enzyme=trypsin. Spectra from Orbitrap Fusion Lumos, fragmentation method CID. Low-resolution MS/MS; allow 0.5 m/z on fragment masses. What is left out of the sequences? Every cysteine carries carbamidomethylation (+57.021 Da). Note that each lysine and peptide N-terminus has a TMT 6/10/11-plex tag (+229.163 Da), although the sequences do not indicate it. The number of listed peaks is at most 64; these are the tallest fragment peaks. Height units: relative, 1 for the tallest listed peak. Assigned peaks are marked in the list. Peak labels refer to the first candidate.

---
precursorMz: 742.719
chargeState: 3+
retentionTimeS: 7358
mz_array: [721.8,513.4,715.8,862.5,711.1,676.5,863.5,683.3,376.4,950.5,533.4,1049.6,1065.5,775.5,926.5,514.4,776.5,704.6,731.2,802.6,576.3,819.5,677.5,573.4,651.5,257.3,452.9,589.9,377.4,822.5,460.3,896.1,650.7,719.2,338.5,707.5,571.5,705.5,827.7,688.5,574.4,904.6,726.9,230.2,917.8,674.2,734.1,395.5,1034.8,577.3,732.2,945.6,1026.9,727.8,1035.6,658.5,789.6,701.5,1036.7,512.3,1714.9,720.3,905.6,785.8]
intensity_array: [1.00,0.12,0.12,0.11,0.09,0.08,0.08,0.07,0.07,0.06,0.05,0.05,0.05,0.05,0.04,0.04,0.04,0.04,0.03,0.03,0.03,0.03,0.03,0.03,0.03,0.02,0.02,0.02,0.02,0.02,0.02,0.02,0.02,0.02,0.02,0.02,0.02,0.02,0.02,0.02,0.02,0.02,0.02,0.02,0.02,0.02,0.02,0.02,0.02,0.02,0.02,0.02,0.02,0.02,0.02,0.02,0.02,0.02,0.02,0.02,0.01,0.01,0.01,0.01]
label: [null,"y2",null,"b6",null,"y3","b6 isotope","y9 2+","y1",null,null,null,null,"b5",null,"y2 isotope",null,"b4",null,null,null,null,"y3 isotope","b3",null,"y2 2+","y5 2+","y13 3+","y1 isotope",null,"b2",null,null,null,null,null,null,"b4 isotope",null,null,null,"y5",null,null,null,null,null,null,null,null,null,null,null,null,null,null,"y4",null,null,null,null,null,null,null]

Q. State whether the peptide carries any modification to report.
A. Yes. Mods: oxidation on M9.

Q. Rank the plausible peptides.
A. VMLMASPSM[+15.9949]EDLYHK (prob. 0.99)

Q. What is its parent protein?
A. Cell division cycle and apoptosis regulator protein 1 (CCAR1, Q8IX12), residues 449 to 463.

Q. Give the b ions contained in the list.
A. b2, b3, b4, b5 and b6.

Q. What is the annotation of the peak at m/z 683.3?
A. Peak at m/z 683.3, assigned y9 2+: the last 9 residues (PSMEDLYHK), charge 2+.